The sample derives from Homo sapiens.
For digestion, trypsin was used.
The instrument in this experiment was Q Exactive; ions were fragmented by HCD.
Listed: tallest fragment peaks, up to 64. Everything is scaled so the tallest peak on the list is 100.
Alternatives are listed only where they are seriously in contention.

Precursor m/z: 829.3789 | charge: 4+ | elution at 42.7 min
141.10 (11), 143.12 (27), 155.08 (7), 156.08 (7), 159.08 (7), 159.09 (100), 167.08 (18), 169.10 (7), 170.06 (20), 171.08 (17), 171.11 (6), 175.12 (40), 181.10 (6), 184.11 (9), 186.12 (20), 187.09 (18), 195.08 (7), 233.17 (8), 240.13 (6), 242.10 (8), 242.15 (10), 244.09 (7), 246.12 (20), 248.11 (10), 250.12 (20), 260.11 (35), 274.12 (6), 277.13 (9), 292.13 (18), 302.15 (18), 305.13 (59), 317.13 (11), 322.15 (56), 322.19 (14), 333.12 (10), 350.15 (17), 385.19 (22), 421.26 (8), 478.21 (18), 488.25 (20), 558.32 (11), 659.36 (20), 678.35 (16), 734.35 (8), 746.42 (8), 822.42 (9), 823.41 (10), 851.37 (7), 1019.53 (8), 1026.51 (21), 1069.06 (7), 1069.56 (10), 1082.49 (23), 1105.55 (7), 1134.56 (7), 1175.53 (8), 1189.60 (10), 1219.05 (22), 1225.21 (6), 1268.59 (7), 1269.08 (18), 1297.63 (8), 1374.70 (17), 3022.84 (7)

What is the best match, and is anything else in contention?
{"WYQMGIVSWGEGC[Carbamidomethyl]DRDGKYGFYTHVFR": "99%"}

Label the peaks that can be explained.
immonium W: 159.09
a2: 322.15
y1: 175.12
int QM: 260.11
int GI-CO: 143.12
y18++: 1082.49
y20++: 1219.05
y8: 1026.51
y5: 659.36
int GK: 186.12
int SW-CO: 246.12
int MGI: 302.15
b3: 478.21
int YQ: 292.13
b2: 350.15
y11: 1374.70
y2: 322.19
y4: 558.32
y13++: 823.41
y9: 1189.60
y6: 822.42
y19++: 1175.53
y3: 421.26
int GEG: 244.09
y21++: 1268.59
int GI: 171.11
int SW: 274.12

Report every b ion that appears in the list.
b2 and b3.

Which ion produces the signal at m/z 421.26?
m/z 421.26 represents y3, namely the last 3 residues (VFR), charge 1+.

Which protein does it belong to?
Prothrombin (F2, P00734), residues 582 to 608 (other genes whose proteins hold it: 1).

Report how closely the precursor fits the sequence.
The calculated m/z is 829.3788, so the error is +0.1 ppm.